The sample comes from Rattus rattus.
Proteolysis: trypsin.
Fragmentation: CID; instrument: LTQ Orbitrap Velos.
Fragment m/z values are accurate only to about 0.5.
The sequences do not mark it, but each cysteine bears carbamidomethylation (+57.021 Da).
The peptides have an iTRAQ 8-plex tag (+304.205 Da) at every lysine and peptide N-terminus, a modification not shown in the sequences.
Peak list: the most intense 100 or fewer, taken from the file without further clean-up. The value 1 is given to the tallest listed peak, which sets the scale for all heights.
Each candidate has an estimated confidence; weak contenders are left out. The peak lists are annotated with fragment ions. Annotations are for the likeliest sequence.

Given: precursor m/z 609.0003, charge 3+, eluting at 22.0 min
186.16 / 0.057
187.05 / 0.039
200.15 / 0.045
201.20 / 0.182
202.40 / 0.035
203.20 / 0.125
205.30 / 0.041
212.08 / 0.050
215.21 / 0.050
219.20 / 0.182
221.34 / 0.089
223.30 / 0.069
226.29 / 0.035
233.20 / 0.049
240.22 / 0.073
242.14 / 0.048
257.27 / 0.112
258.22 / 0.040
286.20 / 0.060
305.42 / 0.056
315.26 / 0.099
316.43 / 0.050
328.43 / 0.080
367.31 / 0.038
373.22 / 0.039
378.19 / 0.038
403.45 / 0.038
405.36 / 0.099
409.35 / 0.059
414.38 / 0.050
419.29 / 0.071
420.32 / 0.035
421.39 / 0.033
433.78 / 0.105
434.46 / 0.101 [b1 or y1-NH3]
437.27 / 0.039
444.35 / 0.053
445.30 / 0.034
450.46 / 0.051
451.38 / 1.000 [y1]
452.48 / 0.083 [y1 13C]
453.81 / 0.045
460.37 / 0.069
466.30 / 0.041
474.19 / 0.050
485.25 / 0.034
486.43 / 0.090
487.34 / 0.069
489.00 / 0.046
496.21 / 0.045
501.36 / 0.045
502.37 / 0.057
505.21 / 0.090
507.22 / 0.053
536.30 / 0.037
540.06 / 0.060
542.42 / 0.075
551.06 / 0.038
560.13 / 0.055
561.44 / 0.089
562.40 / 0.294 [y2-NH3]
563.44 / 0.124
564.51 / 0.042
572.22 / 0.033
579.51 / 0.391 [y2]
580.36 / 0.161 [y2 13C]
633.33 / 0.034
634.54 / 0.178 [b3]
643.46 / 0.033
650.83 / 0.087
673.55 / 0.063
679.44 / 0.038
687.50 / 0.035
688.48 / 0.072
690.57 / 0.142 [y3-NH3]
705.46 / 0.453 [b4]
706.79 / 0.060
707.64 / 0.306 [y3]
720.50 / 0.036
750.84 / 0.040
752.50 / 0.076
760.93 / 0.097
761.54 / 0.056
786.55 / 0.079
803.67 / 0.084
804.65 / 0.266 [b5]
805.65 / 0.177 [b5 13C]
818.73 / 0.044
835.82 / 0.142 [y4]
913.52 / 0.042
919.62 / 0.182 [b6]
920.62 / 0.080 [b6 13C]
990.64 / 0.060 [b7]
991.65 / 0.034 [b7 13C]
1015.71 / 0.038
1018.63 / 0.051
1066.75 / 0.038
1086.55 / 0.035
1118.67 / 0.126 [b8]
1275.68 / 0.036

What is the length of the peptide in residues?
It has 11 residues.

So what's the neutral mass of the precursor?
By the relation M = (m/z − 1.00728) × 3, M is 1823.979 Da.

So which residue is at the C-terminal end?
Lysine (K)

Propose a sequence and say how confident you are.
EEAAVDAQQQK
Assignment confidence: 99%
Runners-up: none